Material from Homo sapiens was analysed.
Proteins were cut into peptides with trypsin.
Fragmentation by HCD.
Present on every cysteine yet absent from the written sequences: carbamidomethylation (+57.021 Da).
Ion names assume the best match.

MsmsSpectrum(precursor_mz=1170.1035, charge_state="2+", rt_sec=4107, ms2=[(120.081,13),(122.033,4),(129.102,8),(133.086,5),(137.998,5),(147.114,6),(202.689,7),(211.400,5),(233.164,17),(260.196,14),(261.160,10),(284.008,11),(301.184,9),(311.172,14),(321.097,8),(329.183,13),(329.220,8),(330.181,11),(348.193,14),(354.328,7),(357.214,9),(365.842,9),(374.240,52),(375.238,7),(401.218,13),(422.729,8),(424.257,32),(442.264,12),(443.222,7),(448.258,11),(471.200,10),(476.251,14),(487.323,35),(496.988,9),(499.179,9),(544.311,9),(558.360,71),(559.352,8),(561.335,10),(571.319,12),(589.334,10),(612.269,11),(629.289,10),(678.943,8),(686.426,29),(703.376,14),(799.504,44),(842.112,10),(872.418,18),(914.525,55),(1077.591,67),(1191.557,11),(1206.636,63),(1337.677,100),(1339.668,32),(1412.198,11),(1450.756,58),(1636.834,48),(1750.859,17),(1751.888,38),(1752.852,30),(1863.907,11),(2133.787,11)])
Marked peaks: 147.114 -> y1, 260.196 -> y2, 374.240 -> y3, 487.323 -> y4, 558.360 -> y5, 686.426 -> y6, 799.504 -> y7, 914.525 -> y8, 1077.591 -> y9, 1206.636 -> y10, 1337.677 -> y11, 1450.756 -> y12, 1636.834 -> y14, 1750.859 -> y15, 261.160 -> b2, 348.193 -> b3, 476.251 -> b5, 589.334 -> b6, 703.376 -> b7, 129.102 -> y1-H2O, 357.214 -> y3-NH3, 330.181 -> b3-H2O, 401.218 -> b4-H2O, 571.319 -> b6-H2O, 872.418 -> b9-NH3, 233.164 -> a2, 448.258 -> a5, 561.335 -> a6, 329.183 -> internal SAGL, 120.081 -> Imm-F
Best match: LFSAGLNGEIMEYDLQALNIK
Probability correct: 99%
Mods: none
Elemental formula: C105H167N25O33S
Theoretical neutral mass: 2338.1879 Da
Precursor mass error: +1.9 ppm
Cleavages seen: 17 of 20
Observed mass: 2338.192 Da
Order not shown by the fragments: L1-F2, A4-G5, G8-E9